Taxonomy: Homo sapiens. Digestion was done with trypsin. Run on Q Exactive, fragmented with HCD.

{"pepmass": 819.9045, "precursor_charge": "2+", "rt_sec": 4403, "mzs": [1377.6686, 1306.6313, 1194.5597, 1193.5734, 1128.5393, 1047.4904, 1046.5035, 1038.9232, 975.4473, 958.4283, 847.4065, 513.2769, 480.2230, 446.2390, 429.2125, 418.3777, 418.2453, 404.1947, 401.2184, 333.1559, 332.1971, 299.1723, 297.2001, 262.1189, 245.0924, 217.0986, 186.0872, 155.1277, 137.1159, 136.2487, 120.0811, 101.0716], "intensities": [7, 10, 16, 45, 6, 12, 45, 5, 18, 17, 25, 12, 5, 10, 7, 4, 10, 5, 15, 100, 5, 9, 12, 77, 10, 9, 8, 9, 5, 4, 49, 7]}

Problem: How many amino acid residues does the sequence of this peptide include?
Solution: The peptide is 15 residues long.

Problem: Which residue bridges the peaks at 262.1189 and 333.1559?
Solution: That is a gap of 71.0370, so it matches alanine (A) (residue mass 71.0371).

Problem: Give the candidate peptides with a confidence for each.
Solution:
* FNALFAQGNYSEAAK(+8)	99%

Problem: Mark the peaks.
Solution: 101.07 is immonium Q, 120.08 is immonium F, 137.12 is y_1-18, 155.13 is y_1, 186.09 is internal-NA, 245.09 is b_2-17, 262.12 is b_2, 297.20 is y_3, 299.17 is internal-NAL, 332.20 is internal-ALF, 333.16 is b_3, 404.19 is internal-FAQG, 418.25 is a_4, 429.21 is b_4-17, 446.24 is b_4, 513.28 is y_5, 847.41 is y_8, 958.43 is y_9-17, 975.45 is y_9, 1046.50 is y_10, 1193.57 is y_11, 1306.63 is y_12, 1377.67 is y_13

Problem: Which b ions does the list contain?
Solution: b2, b3 and b4.

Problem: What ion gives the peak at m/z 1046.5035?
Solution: Assignment for m/z 1046.5035: y_10, i.e. the last 10 residues (AQGNYSEAAK), charge 1+.

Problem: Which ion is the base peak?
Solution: The peak at m/z 333.1559 comes from b_3, that is, the first 3 residues (FNA), charge 1+.

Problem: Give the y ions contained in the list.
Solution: y1, y3, y5, y8, y9, y10, y11, y12 and y13.